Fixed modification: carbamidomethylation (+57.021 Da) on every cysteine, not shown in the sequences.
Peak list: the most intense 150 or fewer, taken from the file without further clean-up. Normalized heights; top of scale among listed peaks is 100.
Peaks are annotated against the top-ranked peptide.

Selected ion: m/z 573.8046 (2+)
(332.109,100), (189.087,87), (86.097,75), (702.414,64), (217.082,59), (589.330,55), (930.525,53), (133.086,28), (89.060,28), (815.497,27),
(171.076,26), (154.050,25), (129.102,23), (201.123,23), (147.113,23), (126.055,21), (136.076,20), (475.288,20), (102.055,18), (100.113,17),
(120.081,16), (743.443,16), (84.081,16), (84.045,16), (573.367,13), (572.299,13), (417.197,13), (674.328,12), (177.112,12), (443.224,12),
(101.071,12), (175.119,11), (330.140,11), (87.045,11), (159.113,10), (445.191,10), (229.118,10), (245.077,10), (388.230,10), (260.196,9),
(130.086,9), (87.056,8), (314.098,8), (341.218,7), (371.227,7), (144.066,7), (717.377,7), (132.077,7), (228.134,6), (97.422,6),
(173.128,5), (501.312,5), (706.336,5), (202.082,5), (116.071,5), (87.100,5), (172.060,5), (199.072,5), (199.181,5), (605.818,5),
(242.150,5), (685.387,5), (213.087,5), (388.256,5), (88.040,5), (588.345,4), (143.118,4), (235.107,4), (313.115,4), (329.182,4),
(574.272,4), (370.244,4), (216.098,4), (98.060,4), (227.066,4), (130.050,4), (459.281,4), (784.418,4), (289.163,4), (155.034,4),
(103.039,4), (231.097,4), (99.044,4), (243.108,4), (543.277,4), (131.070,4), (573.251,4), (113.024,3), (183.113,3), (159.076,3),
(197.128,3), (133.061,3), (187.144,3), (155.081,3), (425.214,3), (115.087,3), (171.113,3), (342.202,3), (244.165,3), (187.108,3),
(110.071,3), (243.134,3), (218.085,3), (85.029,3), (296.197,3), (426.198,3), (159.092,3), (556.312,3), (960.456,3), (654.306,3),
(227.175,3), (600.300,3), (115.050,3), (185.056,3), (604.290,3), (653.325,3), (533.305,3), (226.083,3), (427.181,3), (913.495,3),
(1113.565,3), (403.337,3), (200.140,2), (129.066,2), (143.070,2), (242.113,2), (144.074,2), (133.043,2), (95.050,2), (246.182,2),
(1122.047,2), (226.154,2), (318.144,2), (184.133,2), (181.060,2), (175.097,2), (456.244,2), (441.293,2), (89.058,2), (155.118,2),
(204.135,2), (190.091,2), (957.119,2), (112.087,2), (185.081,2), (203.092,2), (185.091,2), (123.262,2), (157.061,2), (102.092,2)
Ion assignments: y1 +K = 147.113 | y6 = 702.414 | y7 +L = 815.497 | y8 +D = 930.525 | b2 +SE = 217.082 | b3 +D = 332.109 | b4 +L = 445.191 | y1-H2O = 129.102 | y1-NH3 = 130.086 | y2-H2O = 200.140 | y2-NH3 = 201.123 | y6-NH3 = 685.387 | y8-NH3 = 913.495 | b2-H2O = 199.072 | b3-H2O = 314.098 | b4-H2O = 427.181 | a2 = 189.087 | a4 = 417.197 | ED-H2O internal = 227.066 | DL internal = 229.118 | LQ internal = 242.150 | ED internal = 245.077 | immonium E-H2O = 84.045 | immonium K-NH3 = 84.081 | immonium L/I = 86.097 | immonium D = 88.040 | immonium Q = 101.071 | immonium E = 102.055 | immonium L/I+i = 87.100 | a2+i = 190.091 | b2+i = 218.085
Top candidate: SEDLQDLKAK
Chance of being right: 90%
Modifications: none | Chemical formula: C48H83N13O19 | Precursor error: +1.6 ppm | Explained intensity: 49% | Bond coverage: 4 of 9 | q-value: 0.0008 | Protein match: Transferrin receptor protein 2 (Tfr2, Q9JKX3) | Protein positions: 248-257 | Neutral mass: 1145.595 Da

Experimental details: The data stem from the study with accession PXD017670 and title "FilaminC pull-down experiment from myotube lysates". Species in the dataset: Homo sapiens and Mus musculus. The sample: strain: C2 myotubes; material: myotube lysate pull-down eluate (gel band). Proteins were digested with trypsin. Acquisition was done on Q Exactive. Charge deconvolution was applied to those fragments whose charge was readable.